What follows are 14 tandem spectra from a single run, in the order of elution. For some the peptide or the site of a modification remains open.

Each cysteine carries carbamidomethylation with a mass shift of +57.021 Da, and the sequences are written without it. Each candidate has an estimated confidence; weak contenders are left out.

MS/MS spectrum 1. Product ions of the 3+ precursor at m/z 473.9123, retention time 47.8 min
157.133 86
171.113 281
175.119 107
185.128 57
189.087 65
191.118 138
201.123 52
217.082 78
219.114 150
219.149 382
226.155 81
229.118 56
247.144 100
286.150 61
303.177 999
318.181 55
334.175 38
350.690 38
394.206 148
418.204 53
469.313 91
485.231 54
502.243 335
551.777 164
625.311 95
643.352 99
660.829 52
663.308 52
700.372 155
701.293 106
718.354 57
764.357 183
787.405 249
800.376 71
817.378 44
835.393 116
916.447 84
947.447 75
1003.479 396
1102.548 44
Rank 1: VAFVSESGPKDQR (confident, 99%)
Chemical formula: C61H98N18O21; Error: -0.2 ppm; Observed mass: 1418.715 Da
Explained peaks:
157.133 86 n/a
171.113 281 b2
175.119 107 y1
185.128 57 n/a
189.087 65 int(SE-CO)
191.118 138 int(AF-CO)
201.123 52 n/a
217.082 78 int(SE)
219.114 150 int(AF)
219.149 382 int(FV-CO)
226.155 81 int(PK)
229.118 56 n/a
247.144 100 int(FV)
286.150 61 y2-NH3
303.177 999 y2
318.181 55 b3
334.175 38 int(FVS)
350.690 38 y6^2
394.206 148 y7^2
418.204 53 y3
469.313 91 n/a
485.231 54 n/a
502.243 335 y9^2
551.777 164 y10^2
625.311 95 y11^2
643.352 99 y5
660.829 52 y12^2
663.308 52 n/a
700.372 155 y6
701.293 106 n/a
718.354 57 n/a
764.357 183 n/a
787.405 249 y7
800.376 71 n/a
817.378 44 n/a
835.393 116 n/a
916.447 84 y8
947.447 75 n/a
1003.479 396 y9
1102.548 44 y10

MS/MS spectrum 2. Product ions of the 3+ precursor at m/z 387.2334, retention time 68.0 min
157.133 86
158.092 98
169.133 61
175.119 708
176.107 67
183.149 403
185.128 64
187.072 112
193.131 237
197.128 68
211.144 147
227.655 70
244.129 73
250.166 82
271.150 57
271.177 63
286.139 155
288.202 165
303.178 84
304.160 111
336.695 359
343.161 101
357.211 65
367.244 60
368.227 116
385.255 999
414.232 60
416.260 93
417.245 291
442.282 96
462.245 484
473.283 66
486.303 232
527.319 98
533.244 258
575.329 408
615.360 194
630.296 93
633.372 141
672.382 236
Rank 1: LKDAVFTPIR (confident, 99%)
Chemical formula: C54H90N14O14; Error: +2.0 ppm; Observed mass: 1158.678 Da
Explained peaks:
157.133 86 n/a
158.092 98 y1-NH3
169.133 61 n/a
175.119 708 y1
176.107 67 n/a
183.149 403 int(PI-CO)
185.128 64 n/a
187.072 112 int(DA)
193.131 237 y3^2
197.128 68 n/a
211.144 147 int(PI)
227.655 70 n/a
244.129 73 int(KD)
250.166 82 n/a
271.150 57 n/a
271.177 63 y2-NH3
286.139 155 int(DAV)
288.202 165 y2
303.178 84 n/a
304.160 111 n/a
336.695 359 n/a
343.161 101 n/a
357.211 65 b3
367.244 60 y3-H2O
368.227 116 y3-NH3
385.255 999 y3
414.232 60 int(KDAV)
416.260 93 n/a
417.245 291 n/a
442.282 96 n/a
462.245 484 n/a
473.283 66 n/a
486.303 232 y4
527.319 98 b5
533.244 258 n/a
575.329 408 n/a
615.360 194 y5-H2O
630.296 93 n/a
633.372 141 y5
672.382 236 n/a

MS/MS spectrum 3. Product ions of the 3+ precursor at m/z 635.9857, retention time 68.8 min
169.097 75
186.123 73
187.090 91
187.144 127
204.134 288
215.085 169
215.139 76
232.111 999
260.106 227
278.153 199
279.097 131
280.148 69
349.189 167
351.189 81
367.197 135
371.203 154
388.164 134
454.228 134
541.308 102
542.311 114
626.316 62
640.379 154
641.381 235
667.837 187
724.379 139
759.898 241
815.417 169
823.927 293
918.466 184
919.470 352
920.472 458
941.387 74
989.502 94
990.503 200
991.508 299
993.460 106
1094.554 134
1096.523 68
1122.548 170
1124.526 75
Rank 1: CVQALGIRPEQAESYGK (fairly confident, 90%)
Chemical formula: C81H132N24O27S; Error: -3.2 ppm; Observed mass: 1904.935 Da
Explained peaks:
169.097 75 n/a
186.123 73 y2-H2O
187.090 91 n/a
187.144 127 n/a
204.134 288 y2
215.085 169 n/a
215.139 76 n/a
232.111 999 a2
260.106 227 b2
278.153 199 n/a
279.097 131 n/a
280.148 69 n/a
349.189 167 y3-H2O
351.189 81 n/a
367.197 135 y3
371.203 154 n/a
388.164 134 b3
454.228 134 y4
541.308 102 n/a
542.311 114 n/a
626.316 62 n/a
640.379 154 n/a
641.381 235 n/a
667.837 187 y12^2
724.379 139 y13^2
759.898 241 y14^2
815.417 169 y15-NH3^2
823.927 293 y15^2
918.466 184 n/a
919.470 352 n/a
920.472 458 n/a
941.387 74 n/a
989.502 94 n/a
990.503 200 n/a
991.508 299 n/a
993.460 106 n/a
1094.554 134 n/a
1096.523 68 n/a
1122.548 170 n/a
1124.526 75 n/a

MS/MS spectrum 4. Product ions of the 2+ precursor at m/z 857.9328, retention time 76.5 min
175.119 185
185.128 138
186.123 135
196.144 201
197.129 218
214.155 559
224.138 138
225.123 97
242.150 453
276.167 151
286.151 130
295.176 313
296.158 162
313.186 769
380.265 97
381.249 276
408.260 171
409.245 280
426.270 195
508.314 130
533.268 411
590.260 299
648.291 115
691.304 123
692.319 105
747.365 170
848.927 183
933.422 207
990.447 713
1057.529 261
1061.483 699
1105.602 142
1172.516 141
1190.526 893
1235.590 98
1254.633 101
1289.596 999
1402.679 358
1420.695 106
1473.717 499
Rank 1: QIAIVEAGGEVDQETR (confident, 99%)
Chemical formula: C71H119N21O28; Error: -1.3 ppm; Observed mass: 1713.851 Da
Explained peaks:
175.119 185 y1
185.128 138 int(IA)
186.123 135 n/a
196.144 201 n/a
197.129 218 n/a
214.155 559 a2
224.138 138 b2-H2O
225.123 97 b2-NH3
242.150 453 b2
276.167 151 y2
286.151 130 n/a
295.176 313 b3-H2O
296.158 162 b3-NH3
313.186 769 b3
380.265 97 n/a
381.249 276 n/a
408.260 171 b4-H2O
409.245 280 b4-NH3
426.270 195 b4
508.314 130 b5-NH3
533.268 411 y4
590.260 299 n/a
648.291 115 y5
691.304 123 n/a
692.319 105 n/a
747.365 170 y6
848.927 183 p-H2O^2
933.422 207 y8
990.447 713 y9
1057.529 261 n/a
1061.483 699 y10
1105.602 142 n/a
1172.516 141 y11-H2O
1190.526 893 y11
1235.590 98 n/a
1254.633 101 n/a
1289.596 999 y12
1402.679 358 y13
1420.695 106 n/a
1473.717 499 y14

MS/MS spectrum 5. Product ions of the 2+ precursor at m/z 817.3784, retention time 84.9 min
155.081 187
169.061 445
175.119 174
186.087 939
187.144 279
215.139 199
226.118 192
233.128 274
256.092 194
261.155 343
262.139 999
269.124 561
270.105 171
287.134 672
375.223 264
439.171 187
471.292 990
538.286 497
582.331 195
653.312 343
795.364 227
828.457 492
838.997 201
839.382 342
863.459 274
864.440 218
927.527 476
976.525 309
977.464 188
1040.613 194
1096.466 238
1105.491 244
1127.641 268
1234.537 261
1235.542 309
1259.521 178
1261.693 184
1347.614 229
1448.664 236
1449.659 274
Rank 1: GQTLEEHWDYLDK (confident, 99%)
Chemical formula: C73H104N18O25; Error: +0.2 ppm; Observed mass: 1632.742 Da
Explained peaks:
155.081 187 n/a
169.061 445 b2-NH3
175.119 174 n/a
186.087 939 b2
187.144 279 int(TL-CO)
215.139 199 int(TL)
226.118 192 n/a
233.128 274 n/a
256.092 194 n/a
261.155 343 n/a
262.139 999 y2
269.124 561 b3-H2O
270.105 171 b3-NH3
287.134 672 b3
375.223 264 y3
439.171 187 int(HWD)
471.292 990 n/a
538.286 497 y4
582.331 195 n/a
653.312 343 y5
795.364 227 b7
828.457 492 n/a
838.997 201 n/a
839.382 342 y6
863.459 274 n/a
864.440 218 n/a
927.527 476 n/a
976.525 309 n/a
977.464 188 n/a
1040.613 194 n/a
1096.466 238 b9
1105.491 244 y8
1127.641 268 n/a
1234.537 261 y9
1235.542 309 y9+i
1259.521 178 b10
1261.693 184 n/a
1347.614 229 y10
1448.664 236 y11
1449.659 274 y11+i
Probable co-eluting peptide: STGPYSLVTQQPLGGK/2 at m/z 816.93, with 261.155 -> y3 | 471.292 -> y5 | 828.457 -> y8 | 927.527 -> y9 | 1040.613 -> y10 | 1127.641 -> y11

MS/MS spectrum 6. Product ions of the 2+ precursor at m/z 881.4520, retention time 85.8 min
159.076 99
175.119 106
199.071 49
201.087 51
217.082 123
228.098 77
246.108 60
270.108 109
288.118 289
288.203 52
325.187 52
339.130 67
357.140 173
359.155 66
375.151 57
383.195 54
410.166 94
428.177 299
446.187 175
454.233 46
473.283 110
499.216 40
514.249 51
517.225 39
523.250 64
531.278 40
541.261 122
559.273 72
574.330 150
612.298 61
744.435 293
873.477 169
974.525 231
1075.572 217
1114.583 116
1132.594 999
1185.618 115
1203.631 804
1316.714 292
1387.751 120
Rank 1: SASEALAGTTEGLTGQIR (confident, 99%)
Chemical formula: C72H124N22O29; Error: -0.6 ppm; Observed mass: 1760.889 Da
Explained peaks:
159.076 99 b2
175.119 106 y1
199.071 49 int(SE-H2O)
201.087 51 int(EA)
217.082 123 int(SE)
228.098 77 b3-H2O
246.108 60 b3
270.108 109 int(ASE-H2O)
288.118 289 int(ASE)
288.203 52 y2
325.187 52 n/a
339.130 67 n/a
357.140 173 b4-H2O
359.155 66 int(ASEA)
375.151 57 b4
383.195 54 n/a
410.166 94 n/a
428.177 299 b5-H2O
446.187 175 b5
454.233 46 n/a
473.283 110 y4
499.216 40 n/a
514.249 51 n/a
517.225 39 n/a
523.250 64 n/a
531.278 40 a6
541.261 122 b6-H2O
559.273 72 b6
574.330 150 y5
612.298 61 b7-H2O
744.435 293 y7
873.477 169 y8
974.525 231 y9
1075.572 217 y10
1114.583 116 y11-H2O
1132.594 999 y11
1185.618 115 y12-H2O
1203.631 804 y12
1316.714 292 y13
1387.751 120 y14

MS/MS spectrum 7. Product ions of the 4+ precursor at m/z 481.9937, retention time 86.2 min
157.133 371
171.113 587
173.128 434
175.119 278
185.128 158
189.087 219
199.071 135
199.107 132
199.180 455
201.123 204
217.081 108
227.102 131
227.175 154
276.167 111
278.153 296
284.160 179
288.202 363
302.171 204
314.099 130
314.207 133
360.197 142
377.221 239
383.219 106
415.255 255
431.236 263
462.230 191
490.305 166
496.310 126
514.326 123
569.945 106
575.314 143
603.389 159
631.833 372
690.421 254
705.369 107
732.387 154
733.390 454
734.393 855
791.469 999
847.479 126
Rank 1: ALDTDFPEEDKFEKLK (tentative, 60%)
Observed mass: 1923.946 Da
Explained peaks:
157.133 371 a2
171.113 587 n/a
173.128 434 n/a
175.119 278 n/a
185.128 158 b2
189.087 219 n/a
199.071 135 n/a
199.107 132 n/a
199.180 455 n/a
201.123 204 n/a
217.081 108 n/a
227.102 131 n/a
227.175 154 n/a
276.167 111 n/a
278.153 296 n/a
284.160 179 n/a
288.202 363 n/a
302.171 204 n/a
314.099 130 n/a
314.207 133 n/a
360.197 142 n/a
377.221 239 n/a
383.219 106 n/a
415.255 255 n/a
431.236 263 n/a
462.230 191 n/a
490.305 166 n/a
496.310 126 n/a
514.326 123 n/a
569.945 106 n/a
575.314 143 n/a
603.389 159 n/a
631.833 372 y10^2
690.421 254 n/a
705.369 107 y11^2
732.387 154 n/a
733.390 454 n/a
734.393 855 n/a
791.469 999 n/a
847.479 126 n/a

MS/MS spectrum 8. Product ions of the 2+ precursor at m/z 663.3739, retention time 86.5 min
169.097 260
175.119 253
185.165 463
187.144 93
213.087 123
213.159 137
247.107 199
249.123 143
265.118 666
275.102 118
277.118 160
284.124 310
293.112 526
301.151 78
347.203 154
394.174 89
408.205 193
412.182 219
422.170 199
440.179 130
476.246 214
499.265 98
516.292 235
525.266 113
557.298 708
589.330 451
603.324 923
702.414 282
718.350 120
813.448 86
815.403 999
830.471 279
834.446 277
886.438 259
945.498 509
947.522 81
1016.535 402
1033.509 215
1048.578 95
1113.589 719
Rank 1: IVPADQLLETAR (confident, 99%)
Chemical formula: C58H100N16O19; Error: -1.4 ppm; Observed mass: 1324.733 Da
Explained peaks:
169.097 260 int(PA)
175.119 253 y1
185.165 463 a2
187.144 93 n/a
213.087 123 n/a
213.159 137 b2
247.107 199 n/a
249.123 143 n/a
265.118 666 n/a
275.102 118 n/a
277.118 160 n/a
284.124 310 int(PAD)
293.112 526 n/a
301.151 78 n/a
347.203 154 y3
394.174 89 n/a
408.205 193 n/a
412.182 219 int(PADQ)
422.170 199 n/a
440.179 130 n/a
476.246 214 y4
499.265 98 n/a
516.292 235 n/a
525.266 113 int(PADQL)
557.298 708 y10^2
589.330 451 y5
603.324 923 n/a
702.414 282 y6
718.350 120 n/a
813.448 86 y7-NH3
815.403 999 n/a
830.471 279 y7
834.446 277 n/a
886.438 259 n/a
945.498 509 y8
947.522 81 n/a
1016.535 402 y9
1033.509 215 n/a
1048.578 95 n/a
1113.589 719 y10
Probable co-eluting peptide: EYFAPDSPPFR/2 at m/z 663.31, with 293.112 -> b2 | 440.179 -> b3 | 516.292 -> y4 | 603.324 -> y5 | 718.350 -> y6 | 815.403 -> y7 | 886.438 -> y8 | 1033.509 -> y9

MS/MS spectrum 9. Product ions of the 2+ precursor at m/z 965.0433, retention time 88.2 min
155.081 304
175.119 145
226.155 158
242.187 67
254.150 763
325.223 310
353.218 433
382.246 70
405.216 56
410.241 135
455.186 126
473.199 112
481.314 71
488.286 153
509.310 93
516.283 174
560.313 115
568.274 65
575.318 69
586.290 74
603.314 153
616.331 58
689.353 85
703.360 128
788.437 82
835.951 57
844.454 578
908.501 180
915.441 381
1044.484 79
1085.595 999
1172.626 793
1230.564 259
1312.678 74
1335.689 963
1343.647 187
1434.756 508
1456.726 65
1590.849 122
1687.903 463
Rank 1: IKPGVVYSPSLVENSIAR (confident, 99%)
Chemical formula: C87H145N23O26; Error: -0.6 ppm; Observed mass: 1928.072 Da
Explained peaks:
155.081 304 int(PG)
175.119 145 y1
226.155 158 int(KP)
242.187 67 b2
254.150 763 int(PGV)
325.223 310 n/a
353.218 433 int(PGVV)
382.246 70 int(KPGV)
405.216 56 n/a
410.241 135 n/a
455.186 126 n/a
473.199 112 n/a
481.314 71 n/a
488.286 153 n/a
509.310 93 n/a
516.283 174 int(PGVVY)
560.313 115 y5
568.274 65 n/a
575.318 69 n/a
586.290 74 n/a
603.314 153 int(PGVVYS)
616.331 58 n/a
689.353 85 y6
703.360 128 n/a
788.437 82 n/a
835.951 57 n/a
844.454 578 y16^2
908.501 180 y17^2
915.441 381 n/a
1044.484 79 n/a
1085.595 999 y10
1172.626 793 y11
1230.564 259 n/a
1312.678 74 n/a
1335.689 963 y12
1343.647 187 n/a
1434.756 508 y13
1456.726 65 n/a
1590.849 122 y15
1687.903 463 y16
Probable co-eluting peptide: GDQTAIIWEPDSPTEAAK/2 at m/z 964.96, with 473.199 -> b5 | 616.331 -> y6 | 703.360 -> y7 | 915.441 -> y9 | 1044.484 -> y10 | 1230.564 -> y11 | 1343.647 -> y12 | 1456.726 -> y13

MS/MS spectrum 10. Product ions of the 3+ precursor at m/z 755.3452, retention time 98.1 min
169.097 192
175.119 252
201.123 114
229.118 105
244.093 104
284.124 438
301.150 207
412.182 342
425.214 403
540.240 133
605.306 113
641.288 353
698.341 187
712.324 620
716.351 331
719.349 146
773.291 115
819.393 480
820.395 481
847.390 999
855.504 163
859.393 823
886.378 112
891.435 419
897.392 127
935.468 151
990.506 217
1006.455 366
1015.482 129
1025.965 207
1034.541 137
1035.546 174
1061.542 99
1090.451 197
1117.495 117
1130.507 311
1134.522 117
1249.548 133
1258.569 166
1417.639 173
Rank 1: RGALCGTMPADQFFATDSYR (confident, 99%)
Chemical formula: C97H146N28O31S2; Error: -0.6 ppm; Observed mass: 2263.014 Da
Explained peaks:
169.097 192 int(PA)
175.119 252 y1
201.123 114 n/a
229.118 105 n/a
244.093 104 int(DQ)
284.124 438 int(PAD)
301.150 207 n/a
412.182 342 int(PADQ)
425.214 403 y3
540.240 133 y4
605.306 113 n/a
641.288 353 y5
698.341 187 b7-H2O
712.324 620 y6
716.351 331 b7
719.349 146 n/a
773.291 115 n/a
819.393 480 a8
820.395 481 n/a
847.390 999 b8
855.504 163 n/a
859.393 823 y7
886.378 112 n/a
891.435 419 n/a
897.392 127 n/a
935.468 151 n/a
990.506 217 n/a
1006.455 366 y8
1015.482 129 b10
1025.965 207 n/a
1034.541 137 n/a
1035.546 174 n/a
1061.542 99 n/a
1090.451 197 n/a
1117.495 117 y9-NH3
1130.507 311 b11
1134.522 117 y9
1249.548 133 y10
1258.569 166 b12
1417.639 173 y12
Probable co-eluting peptide: SGETEDATIADLAVATNCGQIK/3 at m/z 755.36, with 605.306 -> y5 | 719.349 -> y6 | 820.395 -> y7 | 891.435 -> y8 | 990.506 -> y9 | 1061.542 -> y10 | 1090.451 -> b11

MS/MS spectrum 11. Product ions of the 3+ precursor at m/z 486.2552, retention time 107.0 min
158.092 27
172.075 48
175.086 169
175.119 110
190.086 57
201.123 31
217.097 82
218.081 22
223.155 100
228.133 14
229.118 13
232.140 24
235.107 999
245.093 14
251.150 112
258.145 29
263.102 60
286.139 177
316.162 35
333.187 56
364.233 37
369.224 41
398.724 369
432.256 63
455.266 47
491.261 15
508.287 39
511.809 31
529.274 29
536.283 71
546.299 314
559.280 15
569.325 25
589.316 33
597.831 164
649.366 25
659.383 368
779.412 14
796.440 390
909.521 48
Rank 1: DFGDLIHINVTGR (confident, 99%)
Chemical formula: C64H101N19O20; Error: -2.2 ppm; Observed mass: 1455.744 Da
Explained peaks:
158.092 27 y1-NH3
172.075 48 n/a
175.086 169 n/a
175.119 110 y1
190.086 57 n/a
201.123 31 int(VT)
217.097 82 n/a
218.081 22 n/a
223.155 100 int(IH-CO)
228.133 14 int(IN)
229.118 13 int(DL)
232.140 24 y2
235.107 999 a2
245.093 14 b2-H2O
251.150 112 int(IH)
258.145 29 int(VTG)
263.102 60 b2
286.139 177 int(GDL)
316.162 35 y3-NH3
333.187 56 y3
364.233 37 int(LIH)
369.224 41 n/a
398.724 369 y7^2
432.256 63 y4
455.266 47 y8^2
491.261 15 n/a
508.287 39 n/a
511.809 31 y9^2
529.274 29 y5-NH3
536.283 71 n/a
546.299 314 y5
559.280 15 n/a
569.325 25 y10^2
589.316 33 y11-NH3^2
597.831 164 y11^2
649.366 25 n/a
659.383 368 y6
779.412 14 y7-NH3
796.440 390 y7
909.521 48 y8

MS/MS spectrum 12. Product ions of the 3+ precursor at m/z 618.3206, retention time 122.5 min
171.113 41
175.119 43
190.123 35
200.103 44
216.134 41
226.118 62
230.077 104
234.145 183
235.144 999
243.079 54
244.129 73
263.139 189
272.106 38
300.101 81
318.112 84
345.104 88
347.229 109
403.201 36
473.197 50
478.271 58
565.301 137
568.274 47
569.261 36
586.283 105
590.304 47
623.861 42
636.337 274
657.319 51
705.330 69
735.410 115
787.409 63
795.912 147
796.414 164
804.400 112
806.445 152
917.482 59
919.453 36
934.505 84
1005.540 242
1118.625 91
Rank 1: YVNDDKIAQAVASMLSK (confident, 99%)
Chemical formula: C80H133N21O27S; Error: -0.0 ppm; Observed mass: 1851.940 Da
Explained peaks:
171.113 41 int(AV)
175.119 43 n/a
190.123 35 n/a
200.103 44 int(AQ)
216.134 41 y2-H2O
226.118 62 n/a
230.077 104 int(ND)
234.145 183 y2
235.144 999 a2
243.079 54 n/a
244.129 73 int(DK)
263.139 189 b2
272.106 38 n/a
300.101 81 n/a
318.112 84 n/a
345.104 88 int(NDD)
347.229 109 y3
403.201 36 int(ASML)
473.197 50 int(NDDK)
478.271 58 y4
565.301 137 y5
568.274 47 n/a
569.261 36 n/a
586.283 105 n/a
590.304 47 n/a
623.861 42 y12^2
636.337 274 y6
657.319 51 n/a
705.330 69 n/a
735.410 115 y7
787.409 63 n/a
795.912 147 y15^2
796.414 164 y15^2+i
804.400 112 n/a
806.445 152 y8
917.482 59 y9-NH3
919.453 36 b8
934.505 84 y9
1005.540 242 y10
1118.625 91 y11

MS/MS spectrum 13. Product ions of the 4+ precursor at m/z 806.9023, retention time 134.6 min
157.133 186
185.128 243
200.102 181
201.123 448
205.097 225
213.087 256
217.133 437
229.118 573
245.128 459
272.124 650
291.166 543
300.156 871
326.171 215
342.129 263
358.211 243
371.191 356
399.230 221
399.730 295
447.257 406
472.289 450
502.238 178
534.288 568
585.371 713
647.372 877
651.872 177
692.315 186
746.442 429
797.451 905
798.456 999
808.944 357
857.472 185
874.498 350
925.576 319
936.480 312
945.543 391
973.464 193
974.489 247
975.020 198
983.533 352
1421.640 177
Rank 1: DLAMAGGAGQGGGAETHEVGGVPFLAQVLSGVSGK (fairly confident, 90%)
Chemical formula: C138H222N40O47S; Error: -4.1 ppm; Observed mass: 3223.580 Da
Explained peaks:
157.133 186 n/a
185.128 243 n/a
200.102 181 n/a
201.123 448 a2
205.097 225 n/a
213.087 256 n/a
217.133 437 n/a
229.118 573 b2
245.128 459 n/a
272.124 650 n/a
291.166 543 y3
300.156 871 b3
326.171 215 n/a
342.129 263 n/a
358.211 243 int(PFL)
371.191 356 n/a
399.230 221 n/a
399.730 295 n/a
447.257 406 y5
472.289 450 n/a
502.238 178 b5
534.288 568 y6
585.371 713 n/a
647.372 877 y7
651.872 177 y13^2
692.315 186 n/a
746.442 429 y8
797.451 905 n/a
798.456 999 n/a
808.944 357 n/a
857.472 185 y9-NH3
874.498 350 y9
925.576 319 n/a
936.480 312 n/a
945.543 391 y10
973.464 193 n/a
974.489 247 n/a
975.020 198 n/a
983.533 352 n/a
1421.640 177 n/a

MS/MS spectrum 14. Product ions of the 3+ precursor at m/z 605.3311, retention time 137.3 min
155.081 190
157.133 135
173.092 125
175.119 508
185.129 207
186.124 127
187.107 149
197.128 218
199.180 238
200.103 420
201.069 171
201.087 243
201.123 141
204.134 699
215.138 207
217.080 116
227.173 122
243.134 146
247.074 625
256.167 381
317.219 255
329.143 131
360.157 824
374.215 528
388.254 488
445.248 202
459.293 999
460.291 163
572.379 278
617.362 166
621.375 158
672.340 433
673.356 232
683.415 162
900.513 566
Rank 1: MDLIAQLEAEQIAALGK (confident, 99%)
Chemical formula: C79H136N20O26S; Error: +3.3 ppm; Observed mass: 1812.971 Da
Explained peaks:
155.081 190 n/a
157.133 135 int(IA-CO)
173.092 125 int(EA-CO)
175.119 508 n/a
185.129 207 int(IA)
186.124 127 y2-H2O
187.107 149 y2-NH3
197.128 218 n/a
199.180 238 int(LI-CO)
200.103 420 int(AQ)
201.069 171 n/a
201.087 243 int(EA)
201.123 141 n/a
204.134 699 y2
215.138 207 int(LE-CO)
217.080 116 n/a
227.173 122 int(LI)
243.134 146 int(LE)
247.074 625 b2
256.167 381 int(IAA)
317.219 255 y3
329.143 131 int(AEQ)
360.157 824 b3
374.215 528 n/a
388.254 488 y4
445.248 202 n/a
459.293 999 y5
460.291 163 n/a
572.379 278 y6
617.362 166 n/a
621.375 158 n/a
672.340 433 b6
673.356 232 n/a
683.415 162 y7-NH3
900.513 566 y9

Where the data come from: Species in the dataset: Alteromonas macleodii and Ruegeria pomeroyi DSS-3. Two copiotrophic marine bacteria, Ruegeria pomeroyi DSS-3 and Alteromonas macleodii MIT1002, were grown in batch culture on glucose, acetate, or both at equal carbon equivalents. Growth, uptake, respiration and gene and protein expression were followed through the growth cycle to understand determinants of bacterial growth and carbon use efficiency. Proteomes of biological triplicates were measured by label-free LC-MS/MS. The sample: strain: DSS-3; material: cells; medium: acetate. enzyme=trypsin. Which instrument? Orbitrap Fusion.